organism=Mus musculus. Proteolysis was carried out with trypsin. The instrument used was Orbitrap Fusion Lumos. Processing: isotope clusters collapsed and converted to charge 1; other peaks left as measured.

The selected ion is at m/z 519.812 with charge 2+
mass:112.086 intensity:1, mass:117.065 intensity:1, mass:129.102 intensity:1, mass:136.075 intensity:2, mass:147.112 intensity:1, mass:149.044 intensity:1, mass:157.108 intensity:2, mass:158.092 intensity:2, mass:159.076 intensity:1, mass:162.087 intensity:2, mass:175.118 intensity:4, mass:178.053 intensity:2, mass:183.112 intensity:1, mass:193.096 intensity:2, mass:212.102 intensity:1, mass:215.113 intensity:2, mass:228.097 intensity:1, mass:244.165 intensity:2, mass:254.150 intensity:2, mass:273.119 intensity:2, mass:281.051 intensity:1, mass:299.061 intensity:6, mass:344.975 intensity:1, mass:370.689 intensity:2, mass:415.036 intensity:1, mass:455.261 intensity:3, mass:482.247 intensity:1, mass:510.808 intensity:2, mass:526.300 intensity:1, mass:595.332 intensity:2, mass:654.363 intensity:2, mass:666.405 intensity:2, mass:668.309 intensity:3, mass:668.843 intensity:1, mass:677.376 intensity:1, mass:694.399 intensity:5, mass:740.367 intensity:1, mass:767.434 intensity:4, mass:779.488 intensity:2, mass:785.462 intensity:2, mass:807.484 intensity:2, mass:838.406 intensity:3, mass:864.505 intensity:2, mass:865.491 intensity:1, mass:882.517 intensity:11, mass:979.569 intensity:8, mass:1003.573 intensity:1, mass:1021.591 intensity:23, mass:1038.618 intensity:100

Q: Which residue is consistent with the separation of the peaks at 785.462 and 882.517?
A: A gap of 97.055 fits proline (P), residue mass 97.053.

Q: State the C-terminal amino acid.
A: R (arginine).

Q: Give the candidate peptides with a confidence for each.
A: RPNNLVIGR
Confidence in the match: 99%
Alternative assignments: none in contention

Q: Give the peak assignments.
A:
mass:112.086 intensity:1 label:imm. R-NH3, mass:117.065 intensity:1 label:none, mass:129.102 intensity:1 label:none, mass:136.075 intensity:2 label:none, mass:147.112 intensity:1 label:none, mass:149.044 intensity:1 label:none, mass:157.108 intensity:2 label:y1-H2O+, mass:158.092 intensity:2 label:y1-NH3+, mass:159.076 intensity:1 label:none, mass:162.087 intensity:2 label:none, mass:175.118 intensity:4 label:y1+, mass:178.053 intensity:2 label:none, mass:183.112 intensity:1 label:none, mass:193.096 intensity:2 label:none, mass:212.102 intensity:1 label:none, mass:215.113 intensity:2 label:y2-NH3+, mass:228.097 intensity:1 label:none, mass:244.165 intensity:2 label:none, mass:254.150 intensity:2 label:none, mass:273.119 intensity:2 label:none, mass:281.051 intensity:1 label:none, mass:299.061 intensity:6 label:none, mass:344.975 intensity:1 label:none, mass:370.689 intensity:2 label:none, mass:415.036 intensity:1 label:none, mass:455.261 intensity:3 label:none, mass:482.247 intensity:1 label:b4+, mass:510.808 intensity:2 label:precursor-H2O++, mass:526.300 intensity:1 label:none, mass:595.332 intensity:2 label:b5+, mass:654.363 intensity:2 label:none, mass:666.405 intensity:2 label:a6+, mass:668.309 intensity:3 label:none, mass:668.843 intensity:1 label:none, mass:677.376 intensity:1 label:b6-NH3+, mass:694.399 intensity:5 label:b6+, mass:740.367 intensity:1 label:none, mass:767.434 intensity:4 label:none, mass:779.488 intensity:2 label:a7+, mass:785.462 intensity:2 label:y7+, mass:807.484 intensity:2 label:b7+, mass:838.406 intensity:3 label:none, mass:864.505 intensity:2 label:b8+, mass:865.491 intensity:1 label:y8-NH3+, mass:882.517 intensity:11 label:y8+, mass:979.569 intensity:8 label:none, mass:1003.573 intensity:1 label:none, mass:1021.591 intensity:23 label:none, mass:1038.618 intensity:100 label:precursor+

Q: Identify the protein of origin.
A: Ribosome production factor 2 homolog (Rpf2, Q9JJ80), residues 99 to 107.